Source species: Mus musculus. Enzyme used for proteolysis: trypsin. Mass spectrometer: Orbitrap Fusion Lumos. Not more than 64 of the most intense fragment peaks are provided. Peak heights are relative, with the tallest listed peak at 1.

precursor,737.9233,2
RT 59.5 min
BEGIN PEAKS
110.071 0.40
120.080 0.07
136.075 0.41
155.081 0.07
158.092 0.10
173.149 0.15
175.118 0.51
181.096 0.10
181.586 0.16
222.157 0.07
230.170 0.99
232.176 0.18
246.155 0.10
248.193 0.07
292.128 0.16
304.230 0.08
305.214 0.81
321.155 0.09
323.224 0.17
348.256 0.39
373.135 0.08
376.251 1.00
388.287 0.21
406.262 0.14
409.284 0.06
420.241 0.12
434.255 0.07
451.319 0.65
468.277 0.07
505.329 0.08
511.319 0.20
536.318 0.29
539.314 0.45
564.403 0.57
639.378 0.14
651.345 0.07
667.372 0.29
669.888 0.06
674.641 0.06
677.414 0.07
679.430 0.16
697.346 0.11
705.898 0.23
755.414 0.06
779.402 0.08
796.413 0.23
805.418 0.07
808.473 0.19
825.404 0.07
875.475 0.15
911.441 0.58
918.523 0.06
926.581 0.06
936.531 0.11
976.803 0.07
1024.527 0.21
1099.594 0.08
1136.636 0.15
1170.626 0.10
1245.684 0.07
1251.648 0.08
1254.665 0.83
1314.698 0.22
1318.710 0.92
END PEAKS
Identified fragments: 451.319 [y1+], 564.403 [y2+], 679.430 [y3+], 808.473 [y4+], 936.531 [y5+], 1099.594 [y6+], 376.251 [b1+], 539.314 [b2+], 667.372 [b3+], 796.413 [b4+], 911.441 [b5+], 1024.527 [b6+], 918.523 [y5-H2O+], 348.256 [a1+], 511.319 [a2+], 639.378 [a3+], 373.135 [int. QED], 136.075 [imm Y], 305.214 [cleaved tag]
Peptide: [TMTpro]-AYQEDLK[TMTpro]
Match probability: 99%
Theoretical neutral mass: 1473.8324 Da; Precursor mass error: -0.3 ppm; Organism: Mus musculus; Precursor neutral mass: 1473.832 Da; Stretches of unproven order: none